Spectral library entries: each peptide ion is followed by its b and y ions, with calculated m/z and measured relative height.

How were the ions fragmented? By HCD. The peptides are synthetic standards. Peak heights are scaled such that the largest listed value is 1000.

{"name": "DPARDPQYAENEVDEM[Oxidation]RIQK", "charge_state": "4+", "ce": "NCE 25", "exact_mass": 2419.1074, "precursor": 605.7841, "mz": [147.113, 213.087, 220.616, 278.130, 326.656, 390.685, 440.225, 472.217, 507.736, 555.252, 582.290, 639.311, 652.305, 691.392, 703.833, 739.351, 780.363, 820.883, 935.461], "intensity": [688, 314, 134, 270, 135, 750, 396, 351, 415, 488, 184, 394, 153, 351, 373, 689, 1000, 323, 171], "assignment": ["y1", "b2", "b4^2", "b5^2", "b6^2", "b7^2", "b4", "b8^2", "b9^2", "b5", "y9^2", "y10^2", "b6", "y5", "y11^2", "y12^2", "b7", "y13^2", "y7"]}

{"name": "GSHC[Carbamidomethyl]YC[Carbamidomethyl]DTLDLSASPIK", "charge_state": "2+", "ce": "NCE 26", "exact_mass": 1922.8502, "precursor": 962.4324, "mz": [147.113, 282.120, 357.250, 442.150, 444.282, 515.319, 602.351, 605.214, 605.219, 661.761, 715.435, 765.244, 821.876, 830.462, 832.838, 880.271, 890.406, 933.922, 943.546, 981.319, 1044.594, 1094.403, 1159.620, 1209.430, 1319.651, 1322.514, 1409.546, 1480.583, 1482.714, 1567.615, 1642.745], "intensity": [42, 315, 287, 278, 145, 65, 146, 174, 174, 14, 203, 119, 45, 116, 19, 136, 1000, 62, 63, 51, 159, 69, 120, 127, 218, 84, 17, 32, 173, 49, 137], "assignment": ["y1", "b3", "y3", "b4", "y4", "y5", "y6", "b5", "b10^2", "b11^2", "y7", "b6", "y14^2", "y8", "b15^2", "b7", "y15^2", "y16^2", "y9", "b8", "y10", "b9", "y11", "b10", "y12", "b11", "b12", "b13", "y13", "b14", "y14"]}

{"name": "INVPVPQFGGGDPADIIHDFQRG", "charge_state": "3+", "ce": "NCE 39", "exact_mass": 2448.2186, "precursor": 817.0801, "mz": [228.134, 232.140, 327.203, 360.199, 380.180, 424.255, 436.722, 507.267, 523.324, 586.296, 622.294, 634.823, 749.358, 759.353, 872.437, 963.958, 985.521, 1100.548, 1171.585, 1268.638, 1554.729, 1701.798], "intensity": [1000, 35, 113, 94, 95, 44, 27, 450, 25, 24, 271, 204, 32, 416, 256, 68, 249, 105, 51, 525, 79, 70], "assignment": ["b2", "y2", "b3", "y3", "y6^2", "b4", "y7^2", "y4", "b5", "y10^2", "y5", "y11^2", "y14^2", "y6", "y7", "y18^2", "y8", "y9", "y10", "y11", "y15", "y16"]}

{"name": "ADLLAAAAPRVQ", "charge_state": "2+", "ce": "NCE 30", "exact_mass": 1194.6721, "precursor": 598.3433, "mz": [147.076, 187.071, 246.145, 300.155, 321.190, 356.709, 392.227, 402.246, 413.239, 448.769, 484.277, 499.299, 555.314, 570.336, 626.351, 641.373, 697.388, 712.410, 783.447, 896.531, 950.542, 1009.615, 1049.610], "intensity": [42, 43, 9, 699, 3, 7, 4, 13, 204, 5, 178, 555, 125, 517, 79, 715, 20, 880, 1000, 144, 6, 6, 10], "assignment": ["y1", "b2", "y2", "b3", "y6^2", "y7^2", "y8^2", "y3", "b4", "y9^2", "b5", "y4", "b6", "y5", "b7", "y6", "b8", "y7", "y8", "y9", "b10", "y10", "b11"]}